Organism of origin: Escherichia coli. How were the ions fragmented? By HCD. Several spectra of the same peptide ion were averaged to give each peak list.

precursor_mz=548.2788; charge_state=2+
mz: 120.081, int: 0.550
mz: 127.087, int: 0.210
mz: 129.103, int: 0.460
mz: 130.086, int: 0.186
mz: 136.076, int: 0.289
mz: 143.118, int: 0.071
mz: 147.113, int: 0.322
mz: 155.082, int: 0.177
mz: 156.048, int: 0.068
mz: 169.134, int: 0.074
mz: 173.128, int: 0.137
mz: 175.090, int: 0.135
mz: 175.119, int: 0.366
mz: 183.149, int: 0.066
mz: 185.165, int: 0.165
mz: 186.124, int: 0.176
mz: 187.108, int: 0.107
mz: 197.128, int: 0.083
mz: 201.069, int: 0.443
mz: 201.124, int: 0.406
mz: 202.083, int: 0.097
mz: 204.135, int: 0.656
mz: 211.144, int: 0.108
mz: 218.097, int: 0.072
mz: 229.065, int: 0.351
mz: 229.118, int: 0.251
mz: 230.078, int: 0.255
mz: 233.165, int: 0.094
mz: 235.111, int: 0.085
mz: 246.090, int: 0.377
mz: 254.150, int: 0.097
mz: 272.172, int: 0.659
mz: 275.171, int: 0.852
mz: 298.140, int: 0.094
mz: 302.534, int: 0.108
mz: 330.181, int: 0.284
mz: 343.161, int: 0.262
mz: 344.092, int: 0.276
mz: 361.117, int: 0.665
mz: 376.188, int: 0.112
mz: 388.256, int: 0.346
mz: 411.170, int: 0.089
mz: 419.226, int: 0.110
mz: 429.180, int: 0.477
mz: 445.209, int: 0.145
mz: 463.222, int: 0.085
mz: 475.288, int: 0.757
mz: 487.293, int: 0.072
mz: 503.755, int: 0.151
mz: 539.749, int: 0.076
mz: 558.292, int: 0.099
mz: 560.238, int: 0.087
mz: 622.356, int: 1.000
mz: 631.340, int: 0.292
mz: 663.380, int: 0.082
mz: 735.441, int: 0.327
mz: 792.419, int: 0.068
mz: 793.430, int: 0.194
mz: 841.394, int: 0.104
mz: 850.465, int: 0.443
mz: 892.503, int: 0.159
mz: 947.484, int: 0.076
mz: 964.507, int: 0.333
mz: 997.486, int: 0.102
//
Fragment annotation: 147.113 -> y1 +K, 204.135 -> y2 +G, 275.171 -> y3 +A, 388.256 -> y4 +L, 475.288 -> y5 +S, 622.356 -> y6 +F, 735.441 -> y7 +L, 850.465 -> y8 +D, 964.507 -> y9 +N, 246.090 -> b2 +MN, 361.117 -> b3 +D, 129.103 -> y1-H2O, 130.086 -> y1-NH3, 186.124 -> y2-H2O, 187.108 -> y2-NH3, 947.484 -> y9-NH3, 229.065 -> b2-NH3, 344.092 -> b3-NH3, 218.097 -> a2, 173.128 -> internal-SL-CO, 201.124 -> internal-SL, 202.083 -> internal-ND-CO, 229.118 -> internal-DL, 230.078 -> internal-ND, 235.111 -> internal-FS, 343.161 -> internal-NDL, 376.188 -> internal-DLF, 419.226 -> internal-FSLA, 463.222 -> internal-DLFS, 120.081 -> immonium F
Sequence: MNDLFSLAGK - confident
Theoretical neutral mass: 1094.5430 Da; Protein: 5-keto-D-gluconate 5-reductase (idnO, P0A9P9); Residues: 1-10; Species: Escherichia coli; Order not fixed by the main ion series: none